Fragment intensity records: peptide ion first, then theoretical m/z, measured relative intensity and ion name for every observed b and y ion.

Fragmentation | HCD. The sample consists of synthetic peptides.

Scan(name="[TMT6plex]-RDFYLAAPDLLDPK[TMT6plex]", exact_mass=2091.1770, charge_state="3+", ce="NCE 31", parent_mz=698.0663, masses=[237.168, 251.153, 294.681, 376.276, 406.219, 462.761, 473.328, 498.279, 501.298, 513.805, 533.798, 549.324, 582.324, 588.355, 639.838, 696.380, 701.440, 752.922, 810.435, 811.430, 814.524, 924.514, 929.551, 995.551, 1026.603, 1066.588, 1097.640, 1278.668, 1391.752, 1619.863], heights=[8.0, 3.0, 1.0, 7.0, 2.0, 6.0, 100.0, 18.0, 2.0, 10.0, 33.0, 2.0, 3.0, 23.0, 47.0, 23.0, 11.0, 13.0, 39.0, 16.0, 6.0, 3.0, 4.0, 8.0, 11.0, 20.0, 1.0, 4.0, 2.0, 2.0], annotation=["y2^2", "b2^2", "y3^2", "y1", "b4^2", "b5^2", "y2", "b6^2", "b2", "y7^2", "b7^2", "y8^2", "b8^2", "y3", "b9^2", "b10^2", "y4", "b11^2", "b12^2", "b4", "y5", "b5", "y6", "b6", "y7", "b7", "y8", "b9", "b10", "b12"])

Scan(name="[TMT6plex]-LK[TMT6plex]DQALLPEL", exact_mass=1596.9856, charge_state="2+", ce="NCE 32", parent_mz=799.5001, masses=[261.145, 343.254, 358.197, 471.281, 507.821, 564.363, 620.905, 669.431, 733.953, 815.539, 943.598, 1014.635, 1127.719, 1240.803], heights=[2.0, 1.0, 41.0, 5.0, 18.0, 70.0, 100.0, 2.0, 11.0, 4.0, 1.0, 4.0, 14.0, 23.0], annotation=["y2", "b1", "y3", "y4", "b5^2", "b6^2", "b7^2", "b8^2", "b9^2", "b3", "b4", "b5", "b6", "b7"])

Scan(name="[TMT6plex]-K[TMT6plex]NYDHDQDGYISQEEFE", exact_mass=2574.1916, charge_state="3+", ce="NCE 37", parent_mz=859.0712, masses=[148.060, 295.129, 432.771, 490.284, 558.814, 587.428, 616.327, 680.357, 701.471, 737.870, 766.381, 847.912, 864.534, 904.454, 947.970, 979.561, 1012.000, 1076.521, 1116.620, 1231.647], heights=[22.0, 32.0, 3.0, 57.0, 20.0, 8.0, 88.0, 26.0, 3.0, 66.0, 100.0, 63.0, 4.0, 13.0, 6.0, 24.0, 3.0, 3.0, 2.0, 5.0], annotation=["y1", "y2", "b3^2", "b4^2", "b5^2", "b1", "b6^2", "b7^2", "b2", "b8^2", "b9^2", "b10^2", "b3", "b11^2", "b12^2", "b4", "b13^2", "b14^2", "b5", "b6"])